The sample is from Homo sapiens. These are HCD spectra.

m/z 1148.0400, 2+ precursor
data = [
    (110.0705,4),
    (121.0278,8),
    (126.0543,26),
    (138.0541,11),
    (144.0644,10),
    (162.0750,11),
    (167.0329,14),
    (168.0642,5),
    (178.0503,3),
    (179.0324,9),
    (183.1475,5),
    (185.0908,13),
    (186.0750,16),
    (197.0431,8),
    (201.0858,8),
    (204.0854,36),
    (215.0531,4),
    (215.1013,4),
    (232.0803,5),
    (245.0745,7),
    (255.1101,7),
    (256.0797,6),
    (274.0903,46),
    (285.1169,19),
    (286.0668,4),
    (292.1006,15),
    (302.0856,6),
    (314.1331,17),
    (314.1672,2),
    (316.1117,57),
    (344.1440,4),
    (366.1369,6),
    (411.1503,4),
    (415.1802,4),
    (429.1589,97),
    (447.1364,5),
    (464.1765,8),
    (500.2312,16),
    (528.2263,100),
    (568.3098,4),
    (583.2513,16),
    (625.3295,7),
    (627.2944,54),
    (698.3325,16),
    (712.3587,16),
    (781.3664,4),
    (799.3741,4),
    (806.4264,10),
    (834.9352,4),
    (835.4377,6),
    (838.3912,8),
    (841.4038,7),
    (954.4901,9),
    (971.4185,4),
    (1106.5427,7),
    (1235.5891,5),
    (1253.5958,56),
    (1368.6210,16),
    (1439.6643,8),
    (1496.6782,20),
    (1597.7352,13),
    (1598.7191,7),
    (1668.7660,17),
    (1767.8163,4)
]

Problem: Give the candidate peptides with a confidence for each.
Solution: [+42.0106]-AAEDVVATGADPSDLESGGLLHE (very strong)

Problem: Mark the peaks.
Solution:
b5: 528.2263
b4: 429.1589
internal-AED: 316.1117
y12: 1253.5958
b6: 627.2944
y15: 1496.6782
y2: 285.1169
b3: 314.1331
y17: 1668.7660
a5: 500.2312
y7: 712.3587
y13: 1368.6210
b7: 698.3325
y16: 1597.7352
b2: 185.0908
y9: 954.4901
internal-AE: 201.0858
b9-H2O: 838.3912
y14: 1439.6643
internal-ED: 245.0745
y6: 625.3295
y8: 841.4038
y12-H2O: 1235.5891
internal-DV: 215.1013
internal-EDV: 344.1440
y18: 1767.8163
b8: 799.3741
y5: 568.3098
internal-AEDV: 415.1802
b4-H2O: 411.1503
imm. H: 110.0705
b8-H2O: 781.3664
internal-DVV: 314.1672

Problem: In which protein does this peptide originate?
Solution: Membrane-associated progesterone receptor component 1 (PGRMC1, O00264), residues 2 to 24.

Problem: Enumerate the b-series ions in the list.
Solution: b2, b3, b4, b5, b6, b7 and b8.